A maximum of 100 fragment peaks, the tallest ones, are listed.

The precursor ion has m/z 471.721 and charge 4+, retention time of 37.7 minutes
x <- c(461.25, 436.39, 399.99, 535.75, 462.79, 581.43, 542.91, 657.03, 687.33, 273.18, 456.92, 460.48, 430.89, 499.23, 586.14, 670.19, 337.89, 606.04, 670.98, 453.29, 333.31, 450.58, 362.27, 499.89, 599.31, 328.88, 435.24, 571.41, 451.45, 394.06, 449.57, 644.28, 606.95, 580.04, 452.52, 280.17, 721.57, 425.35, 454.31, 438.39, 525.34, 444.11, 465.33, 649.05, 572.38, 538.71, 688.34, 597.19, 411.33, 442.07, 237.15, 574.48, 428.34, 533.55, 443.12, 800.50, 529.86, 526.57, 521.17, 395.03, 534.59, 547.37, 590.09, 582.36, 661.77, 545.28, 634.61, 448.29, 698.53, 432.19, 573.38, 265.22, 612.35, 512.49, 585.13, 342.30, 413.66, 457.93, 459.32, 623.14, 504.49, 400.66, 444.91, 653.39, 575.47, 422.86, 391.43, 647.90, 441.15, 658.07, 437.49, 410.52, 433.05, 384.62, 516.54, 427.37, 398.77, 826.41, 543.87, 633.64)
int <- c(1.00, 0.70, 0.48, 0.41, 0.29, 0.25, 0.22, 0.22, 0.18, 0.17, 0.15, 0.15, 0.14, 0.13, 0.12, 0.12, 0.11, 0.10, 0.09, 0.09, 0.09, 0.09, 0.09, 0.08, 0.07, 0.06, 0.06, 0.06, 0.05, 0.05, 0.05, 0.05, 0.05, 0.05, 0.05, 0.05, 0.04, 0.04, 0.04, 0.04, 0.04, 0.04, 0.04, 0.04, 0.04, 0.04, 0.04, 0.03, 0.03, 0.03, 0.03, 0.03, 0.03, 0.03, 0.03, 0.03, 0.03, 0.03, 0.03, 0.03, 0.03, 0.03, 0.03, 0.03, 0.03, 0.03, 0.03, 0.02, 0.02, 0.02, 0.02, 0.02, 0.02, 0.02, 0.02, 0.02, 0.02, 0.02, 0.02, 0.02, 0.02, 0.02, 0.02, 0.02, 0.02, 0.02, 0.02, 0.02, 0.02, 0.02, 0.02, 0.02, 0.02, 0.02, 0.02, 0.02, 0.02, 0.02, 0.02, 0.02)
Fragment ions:
mz,ion
273.18,y4(2+)
280.17,b2
333.31,y8(3+)
337.89,y5(2+)
362.27,y9(3+)
399.99,y10(3+)
430.89,y7(2+)
499.23,y8(2+)
535.75,y13(3+)
542.91,y9(2+)
545.28,y4
581.43,y14(3+)
606.04,b10(2+)
657.03,y11(2+)
670.19,b11(2+)
687.33,b5
688.34,b5 iso1
800.50,b6
Candidate peptides:
1) [+43.0058]-VHYEDISHADENRQK	fairly confident
Mods: carbamylation on the N-terminus; Formula: C78H118N26O29; Calculated mass: 1882.8558 Da; Bonds covered: 9 of 14; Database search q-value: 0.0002; From protein: Surfactin synthase subunit 2 (srfAB, Q04747); Protein positions: 87-101; Measured neutral mass: 1882.855 Da; Order not fixed by the main ion series: Y3-E4, A9-D10, N12-K15

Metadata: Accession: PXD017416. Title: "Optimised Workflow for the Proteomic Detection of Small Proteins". The sample under study is from Bacillus subtilis subsp. subtilis str. 168. Recorded for this sample: strain: 168 trp+; material: cells; extract: Lys-C digest; method: LTQ Orbitrap Elite, CID. Fragmentation: CID. The fragment scans are low resolution (about ±0.5 m/z).